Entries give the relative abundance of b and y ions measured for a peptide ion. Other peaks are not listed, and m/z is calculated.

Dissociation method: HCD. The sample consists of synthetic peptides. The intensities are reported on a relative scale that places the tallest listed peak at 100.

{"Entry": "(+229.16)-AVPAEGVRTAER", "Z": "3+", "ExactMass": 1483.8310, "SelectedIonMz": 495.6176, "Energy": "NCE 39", "mz": [175.119,301.207,304.162,316.677,366.212,375.199,394.722,400.276,459.244,476.246,494.762,497.328,505.303,543.289,555.827,568.366,591.346,592.823,632.347,655.867,697.408,754.430,853.498,1085.570], "i": [65,30,3,2,2,7,89,100,3,23,1,3,7,43,3,30,7,13,2,28,14,11,1,2], "ion": ["y1","b1","y2","y5^2","y6^2","y3","y7^2","b2","y8^2","y4","y9^2","b3","b8^2","y10^2","b9^2","b4","b10^2","y11^2","y5","b11^2","b5","b6","b7","y10"]}

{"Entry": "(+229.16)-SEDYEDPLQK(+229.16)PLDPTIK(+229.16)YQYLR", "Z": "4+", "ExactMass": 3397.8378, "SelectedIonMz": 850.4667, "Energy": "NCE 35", "mz": [175.119,288.203,317.202,446.245,550.327,561.272,579.325,606.869,657.393,698.422,705.919,724.335,741.108,742.388,763.432,811.154,832.433,849.496,853.378,868.501,937.501,968.405,995.014,1047.130,1065.457,1075.583,1099.646,1178.542,1212.730,1216.228,1306.600,1410.831,1525.858,1735.994], "i": [13,2,3,4,1,25,2,2,2,1,100,7,2,3,2,25,10,2,8,9,2,66,25,3,1,2,3,4,2,2,4,16,2,6], "ion": ["y1","y2","b1","b2","y6^2","b3","y4","y7^2","y8^2","y13^3","y9^2","b4","y14^3","y5","y10^2","y16^3","b10^2","y17^3","b5","y12^2","b12^2","b6","b13^2","y13^2","b7","b21^3","y6","b8","y7","y16^2","b9","y9","y10","y12"]}

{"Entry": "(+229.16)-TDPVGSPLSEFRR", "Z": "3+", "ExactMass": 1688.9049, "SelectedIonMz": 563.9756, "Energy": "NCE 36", "mz": [175.119,239.648,304.169,331.220,347.685,446.245,452.754,478.288,496.270,524.780,543.298,574.315,607.331,622.841,642.366,694.363,699.387,786.419,807.447,904.500,991.532,1048.553,1212.631], "i": [44,15,3,7,3,100,25,5,7,5,35,3,3,96,16,13,25,25,5,10,2,6,3], "ion": ["y1","y3^2","y4^2","y2","y5^2","b2","y7^2","y3","y8^2","y9^2","b3","y10^2","y4","y11^2","b4","y5","b5","b6","y6","y7","y8","y9","b10"]}

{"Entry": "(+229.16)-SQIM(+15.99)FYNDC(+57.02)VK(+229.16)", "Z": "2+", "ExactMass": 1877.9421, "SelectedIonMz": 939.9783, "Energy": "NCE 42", "mz": [317.202,376.276,445.261,475.344,558.345,635.375,705.380,750.402,852.449,864.445,1027.508,1174.576], "i": [61,58,100,17,36,28,4,6,1,7,4,2], "ion": ["b1","y1","b2","y2","b3","y3","b4","y4","b5","y5","y6","y7"]}

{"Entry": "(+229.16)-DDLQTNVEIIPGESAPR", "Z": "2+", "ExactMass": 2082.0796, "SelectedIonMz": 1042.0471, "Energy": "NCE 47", "mz": [175.119,272.172,343.209,345.197,430.241,460.224,559.283,573.308,616.305,701.367,713.358,802.414,826.442,916.457,939.526,1015.526,1144.568], "i": [16,17,5,31,19,100,1,19,1,16,10,4,2,11,3,3,3], "ion": ["y1","y2","y3","b1","y4","b2","y5","b3","y6","b4","y7","b5","y8","b6","y9","b7","b8"]}

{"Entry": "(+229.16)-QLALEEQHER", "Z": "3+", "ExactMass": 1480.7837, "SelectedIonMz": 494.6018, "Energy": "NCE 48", "mz": [175.119,304.162,358.229,441.220,471.313,542.350,569.279,655.434,698.322,784.477,827.364,940.448], "i": [27,14,100,11,61,42,6,6,4,2,3,1], "ion": ["y1","y2","b1","y3","b2","b3","y4","b4","y5","b5","y6","y7"]}

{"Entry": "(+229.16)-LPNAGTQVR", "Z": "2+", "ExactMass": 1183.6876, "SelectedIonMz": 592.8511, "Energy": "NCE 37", "mz": [175.119,274.187,343.254,402.246,421.728,503.294,554.350,560.315,625.387,631.352,682.409,745.395,783.456,842.448,911.515], "i": [20,2,56,2,2,1,7,4,6,5,7,7,8,100,9], "ion": ["y1","y2","b1","y3","y8^2","y4","b3","y5","b4","y6","b5","y7","b6","y8","b7"]}

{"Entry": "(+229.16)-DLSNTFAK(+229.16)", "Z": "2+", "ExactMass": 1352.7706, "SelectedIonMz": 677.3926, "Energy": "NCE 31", "mz": [345.197,376.276,447.313,458.281,545.313,594.381,659.356,695.429,760.404,809.472,896.504,907.472,978.509,1009.588], "i": [100,72,60,65,34,62,40,47,43,42,74,43,44,71], "ion": ["b1","y1","y2","b2","b3","y3","b4","y4","b5","y5","y6","b6","b7","y7"]}

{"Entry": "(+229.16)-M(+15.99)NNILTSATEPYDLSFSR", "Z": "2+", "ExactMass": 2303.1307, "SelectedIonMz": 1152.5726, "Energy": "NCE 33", "mz": [175.119,262.151,377.206,409.219,491.249,496.251,605.291,609.336,718.376,724.362,831.460,932.507,984.479,1090.576,1113.521,1214.569,1285.606,1320.667,1372.638,1473.686,1586.770], "i": [12,4,8,4,4,12,12,100,17,4,12,4,50,4,8,8,8,8,12,12,12], "ion": ["y1","y2","b1","y3","b2","y4","b3","y5","b4","y6","b5","b6","y8","b8","y9","y10","y11","b10","y12","y13","y14"]}

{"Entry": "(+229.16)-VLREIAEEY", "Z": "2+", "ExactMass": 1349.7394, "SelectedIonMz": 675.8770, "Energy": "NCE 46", "mz": [182.081,329.239,364.237,420.779,442.323,456.297,520.819,585.340,598.424,727.466,840.550,909.431,911.588,1022.515,1040.630], "i": [69,100,37,17,86,14,17,3,11,17,11,6,9,11,6], "ion": ["y1","b1","b4^2","b5^2","b2","b6^2","b7^2","b8^2","b3","b4","b5","y7","b6","y8","b7"]}